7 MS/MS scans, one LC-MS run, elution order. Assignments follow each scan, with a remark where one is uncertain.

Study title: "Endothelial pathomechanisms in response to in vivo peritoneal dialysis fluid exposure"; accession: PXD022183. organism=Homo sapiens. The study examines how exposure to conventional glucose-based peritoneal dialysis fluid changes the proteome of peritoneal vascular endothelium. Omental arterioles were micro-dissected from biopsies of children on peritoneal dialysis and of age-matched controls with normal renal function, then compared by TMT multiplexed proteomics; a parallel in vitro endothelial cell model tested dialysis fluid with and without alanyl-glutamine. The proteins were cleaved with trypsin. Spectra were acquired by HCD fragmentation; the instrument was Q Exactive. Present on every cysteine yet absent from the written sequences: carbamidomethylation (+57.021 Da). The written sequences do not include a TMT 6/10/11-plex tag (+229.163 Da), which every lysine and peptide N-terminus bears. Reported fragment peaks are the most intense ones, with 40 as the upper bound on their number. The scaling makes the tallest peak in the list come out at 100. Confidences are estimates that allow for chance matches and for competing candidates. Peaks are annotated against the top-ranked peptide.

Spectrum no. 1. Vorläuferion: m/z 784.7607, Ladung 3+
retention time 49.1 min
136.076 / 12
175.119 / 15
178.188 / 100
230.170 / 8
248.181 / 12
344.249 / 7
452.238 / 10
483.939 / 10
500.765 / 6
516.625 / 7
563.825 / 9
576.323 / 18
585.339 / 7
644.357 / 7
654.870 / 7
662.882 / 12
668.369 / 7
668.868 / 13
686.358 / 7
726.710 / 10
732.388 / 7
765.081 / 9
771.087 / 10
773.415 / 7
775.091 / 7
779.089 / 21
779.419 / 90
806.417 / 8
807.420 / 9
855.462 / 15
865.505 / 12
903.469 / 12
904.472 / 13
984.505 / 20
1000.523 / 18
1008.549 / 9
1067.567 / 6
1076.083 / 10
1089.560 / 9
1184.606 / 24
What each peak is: 136.076 imm Y; 175.119 y1; 230.170 intact tag; 452.238 y9^2+; 500.765 y10^2+; 576.323 b8-NH3^2+; 644.357 b3; 668.369 b10-NH3^2+; 779.089 prec-NH3^3+; 806.417 y8; 903.469 y9; 904.472 y9 isotope; 1000.523 y10; 1184.606 y12
Best candidate: REEAPSLRP[Oxidation]APPPISGGGYR (0.40); another sequence or form (0.60)

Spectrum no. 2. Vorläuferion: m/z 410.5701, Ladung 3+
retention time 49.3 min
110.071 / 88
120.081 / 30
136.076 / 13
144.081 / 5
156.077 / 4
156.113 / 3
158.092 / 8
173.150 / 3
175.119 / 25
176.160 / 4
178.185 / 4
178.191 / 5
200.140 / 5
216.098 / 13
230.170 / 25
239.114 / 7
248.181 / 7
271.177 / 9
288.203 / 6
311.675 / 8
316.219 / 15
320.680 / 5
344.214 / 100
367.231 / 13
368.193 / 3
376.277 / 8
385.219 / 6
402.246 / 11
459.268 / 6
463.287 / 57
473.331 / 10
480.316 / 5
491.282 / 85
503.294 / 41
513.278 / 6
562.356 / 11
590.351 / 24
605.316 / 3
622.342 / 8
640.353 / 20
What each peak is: 110.071 imm H; 120.081 imm F; 158.092 y1-NH3; 175.119 y1; 216.098 int. TN; 230.170 intact tag; 239.114 int. HT; 271.177 y2-NH3; 288.203 y2; 311.675 y5-H2O^2+; 316.219 a1; 320.680 y5^2+; 344.214 b1; 385.219 y3-NH3; 402.246 y3; 463.287 a2; 491.282 b2; 503.294 y4; 562.356 a3; 590.351 b3; 622.342 y5-H2O; 640.353 y5
Best candidate: NFVHTNLR (0.99)
Elemental formula: C52[13C]4H89N16[15N]O14
Calculated mass: 1228.6879 Da
Precursor mass error: +0.4 ppm
Cleavages seen: 7 of 7
Protein's organism: Homo sapiens
Termini: one end was not made by the enzyme

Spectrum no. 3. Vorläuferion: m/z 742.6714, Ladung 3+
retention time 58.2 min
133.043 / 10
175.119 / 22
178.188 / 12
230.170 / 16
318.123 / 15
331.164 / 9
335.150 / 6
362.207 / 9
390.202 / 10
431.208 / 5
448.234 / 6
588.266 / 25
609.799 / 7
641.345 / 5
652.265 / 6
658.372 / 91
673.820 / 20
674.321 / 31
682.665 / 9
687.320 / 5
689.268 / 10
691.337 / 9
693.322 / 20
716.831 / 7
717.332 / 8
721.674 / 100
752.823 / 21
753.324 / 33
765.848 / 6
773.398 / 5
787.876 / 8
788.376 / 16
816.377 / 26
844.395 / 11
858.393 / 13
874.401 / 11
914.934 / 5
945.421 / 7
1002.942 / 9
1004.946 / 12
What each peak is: 133.043 imm C(cam); 175.119 y1; 230.170 intact tag; 318.123 y2-NH3; 335.150 y2; 362.207 a1; 390.202 b1; 431.208 y3-NH3; 448.234 y3; 588.266 b3-CH4SO; 641.345 y5-NH3; 652.265 b3; 658.372 y5; 673.820 y10^2+; 674.321 y10^2+ isotope; 773.398 y6; 787.876 y12^2+; 816.377 b5-CH4SO; 945.421 b6-CH4SO
Best candidate: CM[Oxidation]DIDECQRDPLLCR (0.99)
Elemental formula: C85[13C]4H149N26[15N]O31S4
Calculated mass: 2224.9900 Da
Precursor mass error: +1.1 ppm
Cleavages seen: 8 of 14
Protein's organism: Homo sapiens
Termini: one end was not made by the enzyme

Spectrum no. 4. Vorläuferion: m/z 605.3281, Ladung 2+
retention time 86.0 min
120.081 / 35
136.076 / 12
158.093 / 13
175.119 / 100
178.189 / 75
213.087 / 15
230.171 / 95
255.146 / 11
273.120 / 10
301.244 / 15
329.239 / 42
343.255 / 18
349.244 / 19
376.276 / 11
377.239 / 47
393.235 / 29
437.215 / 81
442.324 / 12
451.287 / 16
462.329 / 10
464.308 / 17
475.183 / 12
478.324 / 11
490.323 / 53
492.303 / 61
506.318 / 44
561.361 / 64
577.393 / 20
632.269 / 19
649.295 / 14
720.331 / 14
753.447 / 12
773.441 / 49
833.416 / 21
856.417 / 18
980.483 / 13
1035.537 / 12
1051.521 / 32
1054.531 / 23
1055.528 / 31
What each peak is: 120.081 imm F; 158.093 y1-NH3; 175.119 y1; 213.087 int. PD; 230.171 intact tag; 273.120 y2-NH3; 349.244 a1; 377.239 b1; 437.215 y3; 462.329 a2; 475.183 int. PDFD; 490.323 b2; 561.361 b3; 632.269 y5-NH3; 649.295 y5; 720.331 y6; 773.441 b5; 833.416 y7; 1035.537 b7
Best candidate: FLAPDFDR (0.99)
Elemental formula: C54[13C]4H85N12[15N]O15
Calculated mass: 1208.6393 Da
Precursor mass error: +2.0 ppm
Cleavages seen: 5 of 7
Protein's organism: Homo sapiens
Termini: one end was not made by the enzyme

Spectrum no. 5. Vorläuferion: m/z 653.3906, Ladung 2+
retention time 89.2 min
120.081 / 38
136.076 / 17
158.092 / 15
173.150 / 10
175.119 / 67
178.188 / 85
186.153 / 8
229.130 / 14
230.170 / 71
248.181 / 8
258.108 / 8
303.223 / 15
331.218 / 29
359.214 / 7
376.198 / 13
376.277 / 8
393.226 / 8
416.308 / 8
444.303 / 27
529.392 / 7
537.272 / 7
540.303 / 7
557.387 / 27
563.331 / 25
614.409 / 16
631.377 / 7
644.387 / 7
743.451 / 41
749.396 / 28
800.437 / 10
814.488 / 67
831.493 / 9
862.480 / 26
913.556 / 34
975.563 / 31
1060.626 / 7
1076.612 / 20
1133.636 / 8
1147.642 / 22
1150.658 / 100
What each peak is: 120.081 imm F; 158.092 y1-NH3; 175.119 y1; 229.130 y2-NH3; 230.170 intact tag; 258.108 int. GEA; 303.223 a1; 331.218 b1; 376.198 y3-NH3; 393.226 y3; 416.308 a2; 444.303 b2; 529.392 a3; 557.387 b3; 563.331 y5; 614.409 b4; 644.387 prec-H2O^2+; 743.451 b5; 749.396 y7; 814.488 b6; 862.480 y8; 913.556 b7; 975.563 y9; 1060.626 b8
Best candidate: TLIGEAVFAR (0.99)
Elemental formula: C57[13C]4H101N14[15N]O16
Calculated mass: 1304.7655 Da
Precursor mass error: +0.9 ppm
Cleavages seen: 9 of 9
Protein's organism: Homo sapiens
Termini: one end was not made by the enzyme

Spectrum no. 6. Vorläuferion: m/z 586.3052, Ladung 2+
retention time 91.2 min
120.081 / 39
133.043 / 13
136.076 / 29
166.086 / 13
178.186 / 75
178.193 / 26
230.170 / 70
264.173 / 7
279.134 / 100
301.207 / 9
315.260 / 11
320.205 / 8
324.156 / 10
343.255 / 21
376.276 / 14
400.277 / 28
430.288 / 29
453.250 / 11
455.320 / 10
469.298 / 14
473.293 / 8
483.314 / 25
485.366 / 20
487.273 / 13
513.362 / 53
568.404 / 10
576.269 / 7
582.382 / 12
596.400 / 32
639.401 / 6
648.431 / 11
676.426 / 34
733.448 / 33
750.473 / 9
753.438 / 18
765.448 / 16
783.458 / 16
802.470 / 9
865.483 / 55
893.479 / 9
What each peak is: 133.043 imm C(cam); 136.076 imm Y; 230.170 intact tag; 279.134 y2; 315.260 a1; 343.255 b1; 400.277 b2; 485.366 a3; 513.362 b3; 648.431 a4; 676.426 b4; 733.448 b5; 865.483 a6; 893.479 b6
Best candidate: LGLYGCPY (0.98)
Elemental formula: C52[13C]4H83N10[15N]O14S
Calculated mass: 1170.5946 Da
Precursor mass error: +1.0 ppm
Cleavages seen: 6 of 7
Protein's organism: Homo sapiens
Termini: one end was not made by the enzyme

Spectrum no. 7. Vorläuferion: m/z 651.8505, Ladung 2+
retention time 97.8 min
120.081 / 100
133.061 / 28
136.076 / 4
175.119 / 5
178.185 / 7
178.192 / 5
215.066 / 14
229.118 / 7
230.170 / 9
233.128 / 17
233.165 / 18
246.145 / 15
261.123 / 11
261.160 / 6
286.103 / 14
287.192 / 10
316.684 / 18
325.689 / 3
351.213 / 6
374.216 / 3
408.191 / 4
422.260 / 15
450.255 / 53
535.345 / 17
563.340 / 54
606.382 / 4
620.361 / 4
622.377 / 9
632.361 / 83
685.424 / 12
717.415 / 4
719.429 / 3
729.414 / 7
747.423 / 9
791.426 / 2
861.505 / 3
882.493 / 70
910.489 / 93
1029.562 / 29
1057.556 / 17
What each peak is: 120.081 imm F; 133.061 y1; 136.076 imm Y; 229.118 y2-NH3; 230.170 intact tag; 233.128 int. PY-CO; 233.165 int. FI-CO; 246.145 y2; 261.123 int. PY; 261.160 int. FI; 287.192 b1; 408.191 int. PYF; 422.260 a2; 450.255 b2; 535.345 a3; 563.340 b3; 632.361 b4-H2O; 719.429 a5; 729.414 b5-H2O; 747.423 b5; 882.493 a6; 910.489 b6; 1029.562 a7; 1057.556 b7
Best candidate: GYISPYFIN (0.99)
Elemental formula: C61[13C]4H92N11[15N]O16
Calculated mass: 1301.6859 Da
Precursor mass error: +0.4 ppm
Cleavages seen: 7 of 8
Protein's organism: Homo sapiens
Termini: one end was not made by the enzyme